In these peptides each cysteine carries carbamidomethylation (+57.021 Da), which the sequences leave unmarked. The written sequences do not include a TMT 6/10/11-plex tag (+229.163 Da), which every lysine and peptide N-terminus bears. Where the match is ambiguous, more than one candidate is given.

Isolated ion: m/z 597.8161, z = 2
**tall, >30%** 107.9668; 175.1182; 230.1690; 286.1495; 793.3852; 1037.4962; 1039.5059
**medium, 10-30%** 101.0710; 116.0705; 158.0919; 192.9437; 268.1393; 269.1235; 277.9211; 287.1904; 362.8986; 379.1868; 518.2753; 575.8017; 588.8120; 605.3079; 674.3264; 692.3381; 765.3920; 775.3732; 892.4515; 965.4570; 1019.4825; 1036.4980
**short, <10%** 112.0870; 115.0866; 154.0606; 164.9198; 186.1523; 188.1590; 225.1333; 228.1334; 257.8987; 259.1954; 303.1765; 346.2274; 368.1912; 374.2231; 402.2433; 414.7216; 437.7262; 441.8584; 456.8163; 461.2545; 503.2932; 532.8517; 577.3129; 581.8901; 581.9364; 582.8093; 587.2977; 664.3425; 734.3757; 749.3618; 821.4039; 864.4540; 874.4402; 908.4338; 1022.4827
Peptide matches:
  GSSGSSTVQR (99%)
Elemental formula: C44[13C]4H84N15[15N]O19; Monoisotopic mass: 1193.6203 Da; Error: -2.2 ppm; Explained intensity: 54%; Bond coverage: 9 of 9; Protein: LIM domain-containing protein 2 (Limd2, Q8BGB5); Position in protein: 18-27; Protein's organism: Mus musculus; Neutral mass: 1193.618 Da
Fragment assignments:
| m/z | ion |
|---|---|
| 175.1182 | y1+ |
| 303.1765 | y2+ |
| 402.2433 | y3+ |
| 503.2932 | y4+ |
| 734.3757 | y7+ |
| 821.4039 | y8+ |
| 908.4338 | y9+ |
| 287.1904 | b1+ |
| 374.2231 | b2+ |
| 461.2545 | b3+ |
| 518.2753 | b4+ |
| 605.3079 | b5+ |
| 692.3381 | b6+ |
| 793.3852 | b7+ |
| 892.4515 | b8+ |
| 158.0919 | y1-NH3+ |
| 286.1495 | y2-NH3+ |
| 587.2977 | b5-H2O+ |
| 674.3264 | b6-H2O+ |
| 775.3732 | b7-H2O+ |
| 874.4402 | b8-H2O+ |
| 259.1954 | a1+ |
| 346.2274 | a2+ |
| 577.3129 | a5+ |
| 664.3425 | a6+ |
| 765.3920 | a7+ |
| 864.4540 | a8+ |
| 588.8120 | precursor-H2O++ |
| 228.1334 | internal-VQ |
| 101.0710 | immonium Q |
| 112.0870 | immonium R-NH3 |
| 230.1690 | cleaved tag |

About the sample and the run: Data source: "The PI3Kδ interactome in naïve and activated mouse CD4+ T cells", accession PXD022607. The sample analysed here came from Mus musculus. Sample conditions: material: CD4+ T cell blasts; extract: streptavidin affinity purification; mixed: p110δ-AviTag vs control pull-down, unstimulated vs TCR-stimulated. Digested with trypsin. These are HCD spectra acquired on Q Exactive Plus.